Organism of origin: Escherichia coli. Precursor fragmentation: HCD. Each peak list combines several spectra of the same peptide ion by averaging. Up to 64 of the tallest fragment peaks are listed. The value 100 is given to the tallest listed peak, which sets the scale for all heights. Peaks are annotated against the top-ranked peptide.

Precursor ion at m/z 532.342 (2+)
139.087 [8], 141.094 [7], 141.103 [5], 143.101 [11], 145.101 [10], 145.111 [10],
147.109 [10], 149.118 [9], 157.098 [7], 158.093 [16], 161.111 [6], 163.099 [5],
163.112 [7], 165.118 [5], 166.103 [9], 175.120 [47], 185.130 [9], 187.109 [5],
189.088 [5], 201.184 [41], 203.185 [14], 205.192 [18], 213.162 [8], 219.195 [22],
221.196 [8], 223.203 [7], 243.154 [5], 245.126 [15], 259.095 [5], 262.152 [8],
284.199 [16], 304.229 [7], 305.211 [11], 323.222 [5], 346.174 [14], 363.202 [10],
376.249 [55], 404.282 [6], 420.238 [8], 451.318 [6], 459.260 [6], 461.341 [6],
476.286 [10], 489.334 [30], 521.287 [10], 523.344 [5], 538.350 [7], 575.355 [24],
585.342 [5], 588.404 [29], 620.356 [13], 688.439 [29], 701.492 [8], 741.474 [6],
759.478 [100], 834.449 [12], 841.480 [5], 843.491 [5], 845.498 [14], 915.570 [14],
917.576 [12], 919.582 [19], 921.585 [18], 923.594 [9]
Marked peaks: [(175.12, "y1 +R"), (262.15, "y2 +S"), (363.20, "y3 +T"), (476.29, "y4 +I"), (575.36, "y5 +V"), (688.44, "y6 +I"), (376.25, "b1 +[iTRAQ8plex]-A"), (489.33, "b2 +I"), (588.40, "b3 +V"), (701.49, "b4 +I"), (158.09, "y1-NH3"), (245.13, "y2-NH3"), (346.17, "y3-NH3"), (459.26, "y4-NH3"), (461.34, "a2"), (523.34, "precursor-H2O 2+"), (305.21, "tag ion")]
Proposed peptide: [iTRAQ8plex]-AIVITSR [99%]
Calculated mass: 1062.6704 Da; Explained intensity: 37%; Backbone bonds with an ion: 6 of 6; Source protein: FMN-dependent NADH:quinone oxidoreductase (azoR, P41407); Location: 135-141; Organism: Escherichia coli